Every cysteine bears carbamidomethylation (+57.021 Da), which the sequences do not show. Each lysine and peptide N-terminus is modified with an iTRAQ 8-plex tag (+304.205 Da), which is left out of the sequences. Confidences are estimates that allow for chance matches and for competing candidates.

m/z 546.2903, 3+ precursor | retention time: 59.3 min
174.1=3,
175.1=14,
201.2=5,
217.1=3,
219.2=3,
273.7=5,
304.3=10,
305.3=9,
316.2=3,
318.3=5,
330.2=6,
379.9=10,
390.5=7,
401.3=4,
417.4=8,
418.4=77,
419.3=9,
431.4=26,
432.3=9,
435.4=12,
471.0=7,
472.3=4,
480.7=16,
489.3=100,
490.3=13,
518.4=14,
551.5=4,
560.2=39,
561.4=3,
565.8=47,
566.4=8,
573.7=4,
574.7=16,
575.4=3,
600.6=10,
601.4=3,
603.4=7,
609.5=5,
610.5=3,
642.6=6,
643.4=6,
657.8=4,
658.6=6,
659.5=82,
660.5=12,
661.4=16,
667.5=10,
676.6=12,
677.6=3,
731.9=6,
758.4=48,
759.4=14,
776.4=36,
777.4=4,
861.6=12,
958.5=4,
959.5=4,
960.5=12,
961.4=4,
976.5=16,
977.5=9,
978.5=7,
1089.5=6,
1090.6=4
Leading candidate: LQIW(ox)DTAGQER, doubtful, 20%; LQLW(ox)DTAGQER, doubtful, 20%; IQIW(ox)DTAGQER, doubtful, 20%; IQLW(ox)DTAGQER, doubtful, 20%
I/L variants: identical fragment masses.
Neutral mass: 1635.849 Da
Matched peaks (top candidate): 175.1 y(1)+ | 304.3 y(2)+ | 379.9 y(7)-H2O++ | 390.5 a(1)+ | 418.4 b(1)+ | 419.3 b(1)+ iso1 | 431.4 b(4)++ | 472.3 y(4)-NH3+ | 489.3 y(4)+ | 490.3 y(4)+ iso1 | 518.4 a(2)+ | 560.2 y(5)+ | 561.4 y(5)+ iso1 | 565.8 b(7)-H2O++ | 574.7 b(7)++ | 603.4 b(8)++ | 658.6 b(9)-H2O++ | 659.5 b(3)+ | 660.5 b(3)+ iso1 | 661.4 y(6)+ | 667.5 b(9)++ | 776.4 y(7)+ | 777.4 y(7)+ iso1 | 861.6 b(4)+ | 958.5 b(5)-H2O+ | 960.5 y(8)-H2O+ | 961.4 y(8)-H2O+ iso1 | 976.5 b(5)+ | 977.5 b(5)+ iso1

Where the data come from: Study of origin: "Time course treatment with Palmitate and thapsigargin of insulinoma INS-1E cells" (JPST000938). Sample organism: Rattus rattus. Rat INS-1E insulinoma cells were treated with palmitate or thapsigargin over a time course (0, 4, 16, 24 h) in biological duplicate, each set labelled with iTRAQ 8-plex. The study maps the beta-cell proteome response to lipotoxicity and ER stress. Sample details: material: INS-1E insulinoma cells; strain: INS-1E. Protein cleavage by trypsin. Spectra were recorded on LTQ Orbitrap Velos using CID fragmentation. MS2 resolution: low (0.5 m/z tolerance).